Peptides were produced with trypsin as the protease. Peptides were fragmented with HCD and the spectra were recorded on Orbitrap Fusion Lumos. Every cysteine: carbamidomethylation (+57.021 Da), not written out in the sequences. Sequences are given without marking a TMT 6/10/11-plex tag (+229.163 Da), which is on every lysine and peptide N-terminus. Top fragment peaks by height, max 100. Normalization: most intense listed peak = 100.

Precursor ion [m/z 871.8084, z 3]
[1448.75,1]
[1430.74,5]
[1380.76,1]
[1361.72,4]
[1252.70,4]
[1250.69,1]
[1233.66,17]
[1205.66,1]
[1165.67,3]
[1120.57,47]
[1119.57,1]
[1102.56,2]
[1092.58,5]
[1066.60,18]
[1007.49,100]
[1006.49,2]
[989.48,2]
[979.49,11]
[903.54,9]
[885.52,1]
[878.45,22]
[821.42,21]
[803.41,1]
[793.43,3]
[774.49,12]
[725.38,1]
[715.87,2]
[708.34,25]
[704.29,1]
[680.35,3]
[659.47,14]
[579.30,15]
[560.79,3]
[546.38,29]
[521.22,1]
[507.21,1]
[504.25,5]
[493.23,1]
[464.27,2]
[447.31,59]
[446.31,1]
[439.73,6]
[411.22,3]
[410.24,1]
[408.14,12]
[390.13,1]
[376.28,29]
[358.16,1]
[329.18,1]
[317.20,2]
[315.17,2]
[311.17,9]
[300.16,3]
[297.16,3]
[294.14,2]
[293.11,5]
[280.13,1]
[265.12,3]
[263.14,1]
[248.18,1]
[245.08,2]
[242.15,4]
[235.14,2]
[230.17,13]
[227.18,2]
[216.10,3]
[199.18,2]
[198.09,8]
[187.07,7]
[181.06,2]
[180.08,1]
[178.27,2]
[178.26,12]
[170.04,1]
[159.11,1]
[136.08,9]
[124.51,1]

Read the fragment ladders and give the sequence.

The precursor, m/z 871.8084 with charge state 3+, has neutral mass 2612.403 Da.

From the C-terminus, the y series, with water plus one proton (19.018) as its origin:
y1 376.28: +357.26 = K(+229.16)
y2 447.31: +71.03 = A
y3 546.38: +99.07 = V
y4 659.47: +113.09 = L/I
y5 774.49: +115.02 = D
y6 903.54: +129.05 = E
y7 1066.60: +163.06 = Y
y8 1165.67: +99.07 = V
y9 1252.70: +87.03 = S
y10 1380.76: +128.06 = Q
What remains between the final y ion and the whole peptide (MH+)? 1232.65 = a gap of unknown composition

b series, read from the N-terminus, starting from a proton (1.007):
b1 317.20: +316.19 = S with the terminal +229.16
b2 464.27: +147.07 = F
b3 579.30: +115.03 = D
b4 708.34: +129.04 = E
b5 821.42: +113.08 = L/I
b6 878.45: +57.03 = G
b7 1007.49: +129.04 = E
b8 1120.57: +113.08 = L/I
b9 1233.66: +113.09 = L/I
b10 1361.72: +128.06 = Q
b11 1448.75: +87.03 = S

The peptide matched here is SFDELGEIIQSVYEDLVAK; its mass is calculated as 2612.399 Da. These steps cannot tell L from I.

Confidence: 99%
Fragment ions: 376.28: y1, 447.31: y2, 546.38: y3, 659.47: y4, 774.49: y5, 903.54: y6, 1066.60: y7, 1165.67: y8, 1252.70: y9, 1380.76: y10, 317.20: b1, 464.27: b2, 579.30: b3, 708.34: b4, 821.42: b5, 878.45: b6, 1007.49: b7, 1120.57: b8, 1233.66: b9, 1361.72: b10, 1448.75: b11, 885.52: y6-18, 803.41: b5-18, 989.48: b7-18, 1102.56: b8-18, 1430.74: b11-18, 680.35: a4, 793.43: a5, 979.49: a7, 1092.58: a8, 1205.66: a9, 187.07: GE internal, 198.09: QS-18 internal, 199.18: II-28 internal, 216.10: QS internal, 227.18: II internal, 235.14: VY-28 internal, 242.15: IQ internal, 245.08: DE internal, 263.14: VY internal, 265.12: YE-28 internal, 293.11: YE internal, 297.16: QSV-18 internal, 300.16: ELG internal, 311.17: IQS-18 internal, 315.17: QSV internal, 329.18: IQS internal, 358.16: DEL internal, 390.13: YED-18 internal, 408.14: YED internal, 507.21: VYED internal, 521.22: YEDL internal, 136.08: Y immonium, 230.17: tag ion